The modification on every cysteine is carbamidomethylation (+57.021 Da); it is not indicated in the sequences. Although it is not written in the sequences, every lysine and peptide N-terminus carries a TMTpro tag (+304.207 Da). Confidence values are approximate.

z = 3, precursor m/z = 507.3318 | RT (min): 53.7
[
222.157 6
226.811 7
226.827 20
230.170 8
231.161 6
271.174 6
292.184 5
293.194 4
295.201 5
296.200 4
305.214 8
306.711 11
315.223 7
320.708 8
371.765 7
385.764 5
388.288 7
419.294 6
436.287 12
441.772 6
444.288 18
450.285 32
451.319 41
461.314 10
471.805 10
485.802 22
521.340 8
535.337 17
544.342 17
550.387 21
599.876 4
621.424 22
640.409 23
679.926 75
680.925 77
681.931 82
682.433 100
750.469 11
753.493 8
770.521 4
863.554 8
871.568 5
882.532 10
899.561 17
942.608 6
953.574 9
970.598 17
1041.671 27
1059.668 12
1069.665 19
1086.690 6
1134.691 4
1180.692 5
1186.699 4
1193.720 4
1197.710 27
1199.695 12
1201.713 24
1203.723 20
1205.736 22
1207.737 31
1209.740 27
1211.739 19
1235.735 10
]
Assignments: 451.319 -> y1, 450.285 -> b5²⁺, 1041.671 -> a7, 640.409 -> b3-NH3, 485.802 -> b6²⁺, 621.424 -> y3, 550.387 -> y2, 1069.665 -> b7, 899.561 -> b5, 535.337 -> b7²⁺, 970.598 -> b6, 1059.668 -> y7, 750.469 -> y4, 882.532 -> b5-NH3, 461.314 -> b1, 953.574 -> b6-NH3, 320.708 -> b3-NH3²⁺, 863.554 -> y5, 305.214 -> whole tag, 753.493 -> b4-NH3, 942.608 -> a6, 271.174 -> b2-NH3²⁺, 231.161 -> b1²⁺, 441.772 -> b5-NH3²⁺, 385.764 -> b4²⁺, 871.568 -> a5, 770.521 -> b4
Peptide matches: {"RPVLEAVK": "high"}
PTMs: only the fixed ones
Chemical formula: C57[13C]14H124N14[15N]4O17
Calculated monoisotopic mass: 1518.9743 Da
Precursor error: -0.5 ppm
Cleavages seen: 6 of 7
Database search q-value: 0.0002
Protein's organism: Bdellovibrio bacteriovorus
Precursor neutral mass: 1518.974 Da
Residues whose order the peaks leave open: P2-V3

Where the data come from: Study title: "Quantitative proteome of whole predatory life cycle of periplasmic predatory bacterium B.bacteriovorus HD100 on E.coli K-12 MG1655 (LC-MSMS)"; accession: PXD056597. Sampled organism(s): Bdellovibrio bacteriovorus HD100. Conditions of this sample: strain: HD100 and K-12 MG1655; material: cell pellet; genotype: wild type; medium: Ca/HEPES buffer. Proteins were cut into peptides with trypsin. The instrument was Orbitrap Fusion Lumos.